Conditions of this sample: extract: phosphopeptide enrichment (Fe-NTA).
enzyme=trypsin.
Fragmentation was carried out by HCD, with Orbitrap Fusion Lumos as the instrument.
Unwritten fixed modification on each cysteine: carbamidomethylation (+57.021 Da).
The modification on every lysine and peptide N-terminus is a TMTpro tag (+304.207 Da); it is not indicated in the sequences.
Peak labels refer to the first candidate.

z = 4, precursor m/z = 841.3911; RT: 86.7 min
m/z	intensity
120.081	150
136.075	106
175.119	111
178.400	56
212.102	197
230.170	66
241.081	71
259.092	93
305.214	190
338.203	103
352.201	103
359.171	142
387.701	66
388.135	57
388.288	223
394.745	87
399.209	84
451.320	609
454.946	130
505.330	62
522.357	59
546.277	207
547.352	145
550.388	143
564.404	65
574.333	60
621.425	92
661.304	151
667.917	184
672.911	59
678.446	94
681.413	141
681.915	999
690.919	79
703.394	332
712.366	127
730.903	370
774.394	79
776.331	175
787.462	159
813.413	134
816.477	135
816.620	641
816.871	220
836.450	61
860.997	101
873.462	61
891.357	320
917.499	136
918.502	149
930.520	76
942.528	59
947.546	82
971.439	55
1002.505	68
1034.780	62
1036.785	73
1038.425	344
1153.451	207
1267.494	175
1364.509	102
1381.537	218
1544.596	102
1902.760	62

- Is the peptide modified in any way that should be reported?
  Yes, it bears phosphorylation on S3.

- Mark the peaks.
  imm(F) (120.08), imm(Y) (136.08), y1 (175.12), PN internal (212.10), tag ion (305.21), PNF internal (359.17), y3 (399.21), b2 (505.33), y4 (546.28), NK internal (547.35), y5 (661.30), b7-H3PO4++ (681.92), b4-H3PO4 (703.39), b7++ (730.90), y6 (776.33), b9-H3PO4++ (787.46), b5-H3PO4 (816.48), b9++ (836.45), b10-H3PO4++ (861.00), y7 (891.36), b6-H3PO4 (930.52), b11-H3PO4++ (942.53), y8 (1038.43), y9 (1153.45), y10 (1267.49), y11-NH3 (1364.51), y11 (1381.54), y12 (1544.60), y15 (1902.76)

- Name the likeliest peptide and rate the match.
  SLS[Phospho]EINKPNFYNNDFDDDFSHR
Estimated confidence: 85%
Lower-ranked matches: S[Phospho]LSEINKPNFYNNDFDDDFSHR 5%
The fragments leave the site open.